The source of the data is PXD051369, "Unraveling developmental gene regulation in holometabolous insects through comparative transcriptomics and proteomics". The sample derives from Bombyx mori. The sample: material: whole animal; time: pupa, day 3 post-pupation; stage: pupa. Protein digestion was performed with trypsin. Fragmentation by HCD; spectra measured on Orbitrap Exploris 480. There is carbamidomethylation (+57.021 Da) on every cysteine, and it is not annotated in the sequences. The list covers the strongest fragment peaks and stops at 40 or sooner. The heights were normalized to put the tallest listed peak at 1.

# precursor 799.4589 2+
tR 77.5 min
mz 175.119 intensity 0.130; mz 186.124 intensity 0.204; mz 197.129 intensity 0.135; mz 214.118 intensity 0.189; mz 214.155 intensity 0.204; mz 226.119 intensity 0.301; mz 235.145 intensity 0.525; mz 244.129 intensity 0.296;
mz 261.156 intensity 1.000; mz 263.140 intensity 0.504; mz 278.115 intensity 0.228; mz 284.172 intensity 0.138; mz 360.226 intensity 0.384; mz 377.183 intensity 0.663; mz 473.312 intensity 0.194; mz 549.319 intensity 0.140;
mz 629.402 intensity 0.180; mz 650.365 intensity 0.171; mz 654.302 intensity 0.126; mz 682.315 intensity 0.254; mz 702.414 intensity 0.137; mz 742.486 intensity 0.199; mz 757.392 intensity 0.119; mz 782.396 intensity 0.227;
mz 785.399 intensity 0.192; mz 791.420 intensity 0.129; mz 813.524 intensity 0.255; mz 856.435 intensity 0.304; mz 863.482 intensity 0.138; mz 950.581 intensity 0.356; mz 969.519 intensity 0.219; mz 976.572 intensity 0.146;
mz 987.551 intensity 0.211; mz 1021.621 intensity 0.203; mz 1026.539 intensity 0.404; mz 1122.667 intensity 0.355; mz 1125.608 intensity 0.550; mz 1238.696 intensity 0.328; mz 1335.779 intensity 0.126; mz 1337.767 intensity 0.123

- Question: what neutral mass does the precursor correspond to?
  Take the m/z, subtract 1.00728, multiply what remains by 2, and you get 1596.903 Da.

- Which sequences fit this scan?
  VYNVTAHALGVIVNK
Conf.: almost certain

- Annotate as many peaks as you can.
  186.124: int NV-CO | 214.118: int NV | 235.145: a2 | 244.129: y2-NH3 | 261.156: y2 | 263.140: b2 | 278.115: int YN | 360.226: y3 | 377.183: b3 | 473.312: y4 | 629.402: y6 | 742.486: y7 | 785.399: b7 | 813.524: y8 | 856.435: b8 | 950.581: y9 | 969.519: b9 | 1021.621: y10 | 1026.539: b10 | 1122.667: y11 | 1125.608: b11 | 1238.696: b12 | 1335.779: y13 | 1337.767: b13

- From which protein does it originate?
  Large ribosomal subunit protein eL21 (RpL21, Q5UAR8), residues 64 to 78.